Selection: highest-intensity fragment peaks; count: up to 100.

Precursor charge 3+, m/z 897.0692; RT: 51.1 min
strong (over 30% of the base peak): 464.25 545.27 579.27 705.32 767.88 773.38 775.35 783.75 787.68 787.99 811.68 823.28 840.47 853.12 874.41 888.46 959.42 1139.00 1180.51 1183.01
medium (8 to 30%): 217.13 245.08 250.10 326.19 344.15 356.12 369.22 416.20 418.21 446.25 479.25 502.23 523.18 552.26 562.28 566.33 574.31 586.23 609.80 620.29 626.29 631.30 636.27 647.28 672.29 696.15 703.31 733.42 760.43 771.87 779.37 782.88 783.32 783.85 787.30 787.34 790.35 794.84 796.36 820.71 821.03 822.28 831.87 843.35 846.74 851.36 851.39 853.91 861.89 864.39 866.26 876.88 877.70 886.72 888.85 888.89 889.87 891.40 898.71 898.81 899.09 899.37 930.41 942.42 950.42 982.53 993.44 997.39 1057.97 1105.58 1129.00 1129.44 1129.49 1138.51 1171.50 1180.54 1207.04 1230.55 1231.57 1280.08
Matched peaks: none made
Top hit: not identified
Measured neutral mass: 2688.186 Da

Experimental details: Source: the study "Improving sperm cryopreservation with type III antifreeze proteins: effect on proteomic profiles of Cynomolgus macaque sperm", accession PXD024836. Sample details: organism: Macaca fascicularis; material: sperm. Proteolysis was carried out with trypsin. Source instrument: timsTOF Pro.